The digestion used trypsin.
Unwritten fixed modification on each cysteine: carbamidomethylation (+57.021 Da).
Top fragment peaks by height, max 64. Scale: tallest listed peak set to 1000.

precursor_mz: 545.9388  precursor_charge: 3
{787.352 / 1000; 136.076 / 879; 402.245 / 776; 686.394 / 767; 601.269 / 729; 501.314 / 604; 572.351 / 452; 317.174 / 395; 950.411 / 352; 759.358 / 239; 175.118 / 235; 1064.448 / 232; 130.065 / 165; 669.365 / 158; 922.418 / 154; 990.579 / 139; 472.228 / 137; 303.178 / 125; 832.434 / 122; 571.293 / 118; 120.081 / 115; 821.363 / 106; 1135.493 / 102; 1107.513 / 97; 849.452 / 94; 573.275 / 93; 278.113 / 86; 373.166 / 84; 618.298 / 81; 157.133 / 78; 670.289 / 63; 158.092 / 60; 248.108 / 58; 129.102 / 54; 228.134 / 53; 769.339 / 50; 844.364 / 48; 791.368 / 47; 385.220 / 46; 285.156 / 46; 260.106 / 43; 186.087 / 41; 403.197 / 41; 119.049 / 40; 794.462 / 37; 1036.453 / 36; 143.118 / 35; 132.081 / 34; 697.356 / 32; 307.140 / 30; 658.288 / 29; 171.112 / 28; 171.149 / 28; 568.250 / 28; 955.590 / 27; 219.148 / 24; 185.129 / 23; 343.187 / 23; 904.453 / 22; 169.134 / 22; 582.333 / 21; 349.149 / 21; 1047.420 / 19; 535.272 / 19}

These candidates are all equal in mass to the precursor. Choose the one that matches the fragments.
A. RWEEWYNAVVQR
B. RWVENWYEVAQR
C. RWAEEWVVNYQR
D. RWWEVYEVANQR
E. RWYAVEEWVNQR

Option A. The matched b and y ions number 15 for A, 4 for B, 3 for C, 3 for D and 4 for E.

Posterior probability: 99%
Peak annotations:
  175.118 y1
  303.178 y2
  402.245 y3
  501.314 y4
  572.351 y5
  686.394 y6
  849.452 y7
  343.187 b2
  472.228 b3
  601.269 b4
  787.352 b5
  950.411 b6
  1064.448 b7
  1135.493 b8
  568.250 b8++
  158.092 y1-NH3
  385.220 y3-NH3
  669.365 y6-NH3
  832.434 y7-NH3
  769.339 b5-H2O
  1047.420 b7-NH3
  573.275 a4
  759.358 a5
  922.418 a6
  1036.453 a7
  143.118 int. AV-CO
  171.112 int. AV
  186.087 int. NA
  228.134 int. VQ
  278.113 int. YN
  285.156 int. NAV
  349.149 int. YNA
  136.076 Imm-Y